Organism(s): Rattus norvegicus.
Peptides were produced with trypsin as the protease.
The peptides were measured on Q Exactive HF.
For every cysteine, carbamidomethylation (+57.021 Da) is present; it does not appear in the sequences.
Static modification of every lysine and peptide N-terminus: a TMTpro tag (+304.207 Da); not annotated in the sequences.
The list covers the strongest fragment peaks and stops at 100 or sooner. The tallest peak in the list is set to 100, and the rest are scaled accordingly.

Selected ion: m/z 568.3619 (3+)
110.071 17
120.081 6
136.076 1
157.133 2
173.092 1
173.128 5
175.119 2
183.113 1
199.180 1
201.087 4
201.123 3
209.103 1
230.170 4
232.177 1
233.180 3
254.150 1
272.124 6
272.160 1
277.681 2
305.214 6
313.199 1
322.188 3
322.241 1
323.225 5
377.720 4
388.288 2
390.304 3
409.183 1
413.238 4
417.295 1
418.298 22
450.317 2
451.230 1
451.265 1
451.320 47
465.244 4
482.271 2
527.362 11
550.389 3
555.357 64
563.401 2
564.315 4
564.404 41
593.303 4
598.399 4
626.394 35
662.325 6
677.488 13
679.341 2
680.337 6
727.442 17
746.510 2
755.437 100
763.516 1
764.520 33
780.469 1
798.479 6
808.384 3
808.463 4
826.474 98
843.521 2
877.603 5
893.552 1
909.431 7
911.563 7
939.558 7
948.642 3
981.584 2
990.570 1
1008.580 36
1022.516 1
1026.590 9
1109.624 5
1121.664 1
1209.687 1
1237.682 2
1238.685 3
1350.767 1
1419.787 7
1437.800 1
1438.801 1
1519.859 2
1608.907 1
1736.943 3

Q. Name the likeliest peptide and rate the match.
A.
- LHAEAISLLK: 99%

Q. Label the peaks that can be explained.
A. 110.071: imm H | 173.092: int(AE-CO) | 173.128: int(IS-CO) | 183.113: int(IS-H2O) | 201.087: int(AE) | 201.123: int(IS) | 209.103: int(HA) | 254.150: int(AIS-H2O) | 272.124: int(AEA) | 272.160: int(AIS) | 305.214: whole tag | 390.304: a1 | 409.183: int(HAEA) | 418.298: b1 | 451.320: y1 | 527.362: a2 | 555.357: b2 | 564.404: y2 | 598.399: a3 | 626.394: b3 | 677.488: y3 | 727.442: a4 | 746.510: y4-H2O | 755.437: b4 | 764.520: y4 | 798.479: a5 | 808.463: b5-H2O | 826.474: b5 | 877.603: y5 | 911.563: a6 | 939.558: b6 | 948.642: y6 | 1008.580: b7-H2O | 1026.590: b7 | 1121.664: b8-H2O

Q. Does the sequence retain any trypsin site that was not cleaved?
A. There are none.

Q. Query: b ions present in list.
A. b1, b2, b3, b4, b5, b6 and b7.